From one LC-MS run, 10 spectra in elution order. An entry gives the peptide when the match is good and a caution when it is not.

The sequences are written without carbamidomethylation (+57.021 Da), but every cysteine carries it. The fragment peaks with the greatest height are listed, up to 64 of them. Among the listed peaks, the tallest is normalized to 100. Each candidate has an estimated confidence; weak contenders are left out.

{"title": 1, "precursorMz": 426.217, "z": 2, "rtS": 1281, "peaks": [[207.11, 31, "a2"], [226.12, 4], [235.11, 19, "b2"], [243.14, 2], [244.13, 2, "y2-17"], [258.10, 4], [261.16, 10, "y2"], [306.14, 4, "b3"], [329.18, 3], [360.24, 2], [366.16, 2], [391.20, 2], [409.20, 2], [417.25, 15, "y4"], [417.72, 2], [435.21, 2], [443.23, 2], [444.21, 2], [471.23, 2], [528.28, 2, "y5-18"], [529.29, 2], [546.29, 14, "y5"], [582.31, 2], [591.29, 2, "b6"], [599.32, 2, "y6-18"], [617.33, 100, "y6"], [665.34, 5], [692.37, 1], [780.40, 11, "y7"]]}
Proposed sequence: AYAEGVNK - almost certain
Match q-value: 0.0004

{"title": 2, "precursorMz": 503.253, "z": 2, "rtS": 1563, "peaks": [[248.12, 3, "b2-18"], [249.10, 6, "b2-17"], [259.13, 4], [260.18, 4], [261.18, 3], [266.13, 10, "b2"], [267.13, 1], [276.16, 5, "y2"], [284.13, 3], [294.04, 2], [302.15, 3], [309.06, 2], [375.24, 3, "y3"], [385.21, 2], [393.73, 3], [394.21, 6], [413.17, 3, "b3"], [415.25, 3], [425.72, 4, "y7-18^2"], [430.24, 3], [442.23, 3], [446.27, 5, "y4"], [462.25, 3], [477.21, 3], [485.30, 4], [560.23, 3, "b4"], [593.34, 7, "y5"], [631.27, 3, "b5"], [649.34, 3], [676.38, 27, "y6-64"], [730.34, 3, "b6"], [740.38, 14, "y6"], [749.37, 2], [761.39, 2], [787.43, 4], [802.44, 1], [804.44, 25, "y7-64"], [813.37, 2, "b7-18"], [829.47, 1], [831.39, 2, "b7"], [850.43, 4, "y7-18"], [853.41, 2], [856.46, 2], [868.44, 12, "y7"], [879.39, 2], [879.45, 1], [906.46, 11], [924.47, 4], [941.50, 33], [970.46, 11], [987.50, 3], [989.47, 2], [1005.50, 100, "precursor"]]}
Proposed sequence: HQM(ox)FAVTR - almost certain
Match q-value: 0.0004

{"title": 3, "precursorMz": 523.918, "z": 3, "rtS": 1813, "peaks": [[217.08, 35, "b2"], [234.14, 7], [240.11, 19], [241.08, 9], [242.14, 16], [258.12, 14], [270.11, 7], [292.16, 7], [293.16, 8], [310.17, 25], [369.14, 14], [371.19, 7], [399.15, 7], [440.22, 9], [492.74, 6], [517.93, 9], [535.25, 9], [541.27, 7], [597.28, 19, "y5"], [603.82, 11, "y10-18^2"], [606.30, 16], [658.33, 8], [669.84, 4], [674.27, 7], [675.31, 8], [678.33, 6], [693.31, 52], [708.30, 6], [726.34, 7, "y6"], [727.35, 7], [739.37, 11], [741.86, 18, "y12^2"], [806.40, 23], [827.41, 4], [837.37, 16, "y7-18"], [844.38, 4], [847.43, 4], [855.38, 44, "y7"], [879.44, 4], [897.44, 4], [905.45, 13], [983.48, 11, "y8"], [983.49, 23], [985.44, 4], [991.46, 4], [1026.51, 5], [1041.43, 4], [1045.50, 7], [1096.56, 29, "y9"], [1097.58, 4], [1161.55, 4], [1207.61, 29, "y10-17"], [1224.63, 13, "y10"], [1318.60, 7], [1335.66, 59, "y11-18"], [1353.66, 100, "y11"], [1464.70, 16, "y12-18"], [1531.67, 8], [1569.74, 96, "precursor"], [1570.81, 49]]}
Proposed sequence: SEEQLKEEGTEYK - almost certain
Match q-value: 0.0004

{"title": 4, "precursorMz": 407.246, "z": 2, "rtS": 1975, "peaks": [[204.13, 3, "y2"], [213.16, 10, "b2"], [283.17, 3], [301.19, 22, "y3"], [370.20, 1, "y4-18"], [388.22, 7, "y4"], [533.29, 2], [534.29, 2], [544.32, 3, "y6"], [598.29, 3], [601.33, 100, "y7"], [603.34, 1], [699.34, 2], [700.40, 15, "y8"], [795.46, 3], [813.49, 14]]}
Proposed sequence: LVGGVSPGK - almost certain
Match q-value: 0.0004

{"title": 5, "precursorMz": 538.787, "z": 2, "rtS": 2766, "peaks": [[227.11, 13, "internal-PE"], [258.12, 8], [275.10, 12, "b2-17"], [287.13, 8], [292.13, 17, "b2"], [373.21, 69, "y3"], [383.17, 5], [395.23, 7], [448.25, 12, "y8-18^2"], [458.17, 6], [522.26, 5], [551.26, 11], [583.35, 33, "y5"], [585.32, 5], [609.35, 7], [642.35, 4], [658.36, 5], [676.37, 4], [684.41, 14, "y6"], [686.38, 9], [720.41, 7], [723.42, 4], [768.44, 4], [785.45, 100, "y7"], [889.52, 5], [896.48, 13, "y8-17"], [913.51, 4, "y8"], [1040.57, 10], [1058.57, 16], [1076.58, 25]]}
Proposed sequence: YQTTPLPEK - almost certain
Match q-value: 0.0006

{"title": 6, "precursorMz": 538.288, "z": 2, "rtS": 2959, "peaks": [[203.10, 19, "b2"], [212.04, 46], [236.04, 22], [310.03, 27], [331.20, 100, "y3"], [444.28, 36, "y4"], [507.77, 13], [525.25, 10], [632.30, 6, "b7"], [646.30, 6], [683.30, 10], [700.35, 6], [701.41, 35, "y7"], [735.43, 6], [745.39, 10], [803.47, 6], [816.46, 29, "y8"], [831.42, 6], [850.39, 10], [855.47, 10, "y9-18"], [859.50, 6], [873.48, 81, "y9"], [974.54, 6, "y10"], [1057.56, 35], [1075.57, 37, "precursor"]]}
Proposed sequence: TTGDGSILPSK - almost certain
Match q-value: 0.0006

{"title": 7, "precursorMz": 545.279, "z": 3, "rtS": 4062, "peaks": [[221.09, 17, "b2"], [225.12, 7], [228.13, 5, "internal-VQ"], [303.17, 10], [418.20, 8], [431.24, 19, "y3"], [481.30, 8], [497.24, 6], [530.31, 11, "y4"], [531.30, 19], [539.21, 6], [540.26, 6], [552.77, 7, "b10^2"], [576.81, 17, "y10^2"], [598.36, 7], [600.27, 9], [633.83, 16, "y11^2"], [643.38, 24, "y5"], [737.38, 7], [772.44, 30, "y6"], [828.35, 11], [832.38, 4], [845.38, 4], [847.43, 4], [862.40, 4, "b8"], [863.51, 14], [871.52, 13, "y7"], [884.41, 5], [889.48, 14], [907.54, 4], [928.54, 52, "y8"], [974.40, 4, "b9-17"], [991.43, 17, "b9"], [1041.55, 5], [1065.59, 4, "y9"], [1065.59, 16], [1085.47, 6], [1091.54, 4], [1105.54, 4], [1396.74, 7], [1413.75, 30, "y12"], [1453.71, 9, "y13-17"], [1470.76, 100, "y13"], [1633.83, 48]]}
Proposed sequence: YGFNSHGVEIVQQR - almost certain
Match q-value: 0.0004

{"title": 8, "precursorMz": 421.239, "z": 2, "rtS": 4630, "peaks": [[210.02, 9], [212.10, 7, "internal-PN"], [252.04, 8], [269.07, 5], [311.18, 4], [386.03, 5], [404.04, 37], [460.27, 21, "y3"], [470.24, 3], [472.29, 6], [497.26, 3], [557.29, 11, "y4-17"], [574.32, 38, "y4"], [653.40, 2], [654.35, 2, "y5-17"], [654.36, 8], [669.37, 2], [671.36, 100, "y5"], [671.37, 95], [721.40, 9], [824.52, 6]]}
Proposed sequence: GIPNVWR - highly likely
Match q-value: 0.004

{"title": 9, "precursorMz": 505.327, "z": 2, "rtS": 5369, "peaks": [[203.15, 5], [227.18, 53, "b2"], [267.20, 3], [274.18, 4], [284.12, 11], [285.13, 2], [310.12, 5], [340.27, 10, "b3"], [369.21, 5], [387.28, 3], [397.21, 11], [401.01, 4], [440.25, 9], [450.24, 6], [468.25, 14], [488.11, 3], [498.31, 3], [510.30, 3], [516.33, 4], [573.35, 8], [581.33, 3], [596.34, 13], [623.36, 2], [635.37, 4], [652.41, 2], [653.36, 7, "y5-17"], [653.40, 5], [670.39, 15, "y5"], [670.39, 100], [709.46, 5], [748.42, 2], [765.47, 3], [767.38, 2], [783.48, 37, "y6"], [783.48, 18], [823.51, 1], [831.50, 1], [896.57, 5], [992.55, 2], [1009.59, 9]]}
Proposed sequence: LLIRHMVK - about even

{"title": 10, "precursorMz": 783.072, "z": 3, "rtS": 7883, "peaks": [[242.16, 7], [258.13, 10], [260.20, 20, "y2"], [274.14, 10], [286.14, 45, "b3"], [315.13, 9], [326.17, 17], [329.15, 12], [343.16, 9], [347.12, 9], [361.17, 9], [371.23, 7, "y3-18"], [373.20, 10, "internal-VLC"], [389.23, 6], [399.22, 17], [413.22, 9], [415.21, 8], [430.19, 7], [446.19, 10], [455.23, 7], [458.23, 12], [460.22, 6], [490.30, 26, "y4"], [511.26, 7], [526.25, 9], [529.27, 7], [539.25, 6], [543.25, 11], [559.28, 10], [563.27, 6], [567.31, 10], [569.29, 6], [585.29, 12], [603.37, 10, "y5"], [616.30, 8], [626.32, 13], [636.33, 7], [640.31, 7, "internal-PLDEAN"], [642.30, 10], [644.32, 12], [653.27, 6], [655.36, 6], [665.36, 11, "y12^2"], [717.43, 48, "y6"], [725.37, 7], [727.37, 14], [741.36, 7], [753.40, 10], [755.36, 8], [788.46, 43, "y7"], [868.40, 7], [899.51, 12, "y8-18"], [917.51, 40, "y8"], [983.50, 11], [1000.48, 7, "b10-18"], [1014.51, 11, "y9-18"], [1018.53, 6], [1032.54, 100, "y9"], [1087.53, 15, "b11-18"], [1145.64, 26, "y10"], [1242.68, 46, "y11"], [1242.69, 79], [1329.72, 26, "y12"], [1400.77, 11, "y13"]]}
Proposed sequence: GEVLCSVTTASPLDEANLTELK - highly likely
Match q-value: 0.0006

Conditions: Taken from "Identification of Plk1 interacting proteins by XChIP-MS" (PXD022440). The sample originates from Xenopus laevis. Formaldehyde cross-linked nuclei, sonication, immunoprecipitation with anti-Plk1 or pre-immune serum on protein A Sepharose, short SDS-PAGE, in-gel trypsin digestion; nanoRSLC C18 75 cm, 180 min gradient, TripleTOF 4600, DDA top 20 CID. Experimental condition: material: chromatin immunoprecipitate from sperm nuclei replicated in egg extract; extract: formaldehyde cross-linked chromatin immunoprecipitation, in-gel tryptic digest. The sample was digested using trypsin. Run on TripleTOF 4600.